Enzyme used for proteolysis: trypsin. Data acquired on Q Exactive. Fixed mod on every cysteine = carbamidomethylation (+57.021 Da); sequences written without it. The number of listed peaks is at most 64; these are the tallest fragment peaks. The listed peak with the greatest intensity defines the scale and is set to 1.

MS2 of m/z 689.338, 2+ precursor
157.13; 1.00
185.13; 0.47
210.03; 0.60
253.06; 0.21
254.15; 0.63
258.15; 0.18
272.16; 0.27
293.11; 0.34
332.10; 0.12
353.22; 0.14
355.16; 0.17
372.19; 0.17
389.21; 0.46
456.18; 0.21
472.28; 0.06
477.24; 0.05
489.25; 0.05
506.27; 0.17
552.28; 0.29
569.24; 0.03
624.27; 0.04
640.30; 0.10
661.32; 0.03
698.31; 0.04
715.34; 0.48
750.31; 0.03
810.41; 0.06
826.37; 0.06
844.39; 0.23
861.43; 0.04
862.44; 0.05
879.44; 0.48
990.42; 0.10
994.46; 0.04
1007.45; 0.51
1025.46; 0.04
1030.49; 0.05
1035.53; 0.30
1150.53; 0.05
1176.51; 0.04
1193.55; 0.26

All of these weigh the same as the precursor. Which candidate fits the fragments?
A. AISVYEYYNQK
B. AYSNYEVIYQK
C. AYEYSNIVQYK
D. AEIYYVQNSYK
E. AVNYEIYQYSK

The answer is A, AISVYEYYNQK.

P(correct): 99%
Annotated peaks:
a2 157.13
b2 185.13
b3-H2O 254.15
y2-NH3 258.15
b3 272.16
int. YE 293.11
b4-H2O 353.22
y3-NH3 372.19
y3 389.21
int. YEY 456.18
y4 552.28
y5-NH3 698.31
y5 715.34
y6-H2O 826.37
y6 844.39
y7-NH3 990.42
y7 1007.45
y9-NH3 1176.51
y9 1193.55